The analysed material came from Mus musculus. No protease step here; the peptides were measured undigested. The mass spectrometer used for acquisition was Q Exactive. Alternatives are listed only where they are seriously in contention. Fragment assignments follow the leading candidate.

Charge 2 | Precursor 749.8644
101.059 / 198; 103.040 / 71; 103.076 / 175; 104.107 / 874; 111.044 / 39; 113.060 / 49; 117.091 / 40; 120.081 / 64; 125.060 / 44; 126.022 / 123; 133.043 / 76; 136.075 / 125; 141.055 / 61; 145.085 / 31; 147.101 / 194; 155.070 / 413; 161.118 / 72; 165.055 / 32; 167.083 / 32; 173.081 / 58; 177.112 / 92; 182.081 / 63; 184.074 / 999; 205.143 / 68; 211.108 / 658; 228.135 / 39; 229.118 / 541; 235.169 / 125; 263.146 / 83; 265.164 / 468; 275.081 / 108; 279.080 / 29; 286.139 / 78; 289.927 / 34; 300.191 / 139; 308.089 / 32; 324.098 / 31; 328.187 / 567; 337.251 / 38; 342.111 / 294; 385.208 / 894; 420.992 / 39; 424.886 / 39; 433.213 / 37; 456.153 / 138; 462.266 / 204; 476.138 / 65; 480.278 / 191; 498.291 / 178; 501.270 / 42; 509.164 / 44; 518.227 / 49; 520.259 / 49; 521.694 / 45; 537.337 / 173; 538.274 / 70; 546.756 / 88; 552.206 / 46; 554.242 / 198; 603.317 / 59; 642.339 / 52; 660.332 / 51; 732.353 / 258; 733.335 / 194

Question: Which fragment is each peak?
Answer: 182.081 -> y1; 342.111 -> y2; 456.153 -> y3; 229.118 -> b2; 328.187 -> b3; 385.208 -> b4; 498.291 -> b5; 211.108 -> b2-H2O; 480.278 -> b5-H2O; 300.191 -> a3; 286.139 -> int(GID); 120.081 -> imm(F); 133.043 -> imm(C(cam)); 136.075 -> imm(Y)

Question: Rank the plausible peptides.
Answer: (ac)-SVVGIDLGFLNC(cam)Y
Chance of being right: 99%

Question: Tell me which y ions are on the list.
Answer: y1, y2 and y3.

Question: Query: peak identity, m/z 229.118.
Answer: m/z 229.118 corresponds to b2, i.e. the first 2 residues (SV), charge 1+.

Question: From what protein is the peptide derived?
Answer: Heat shock 70 kDa protein 4L (Hspa4l, P48722), residues 2 to 14.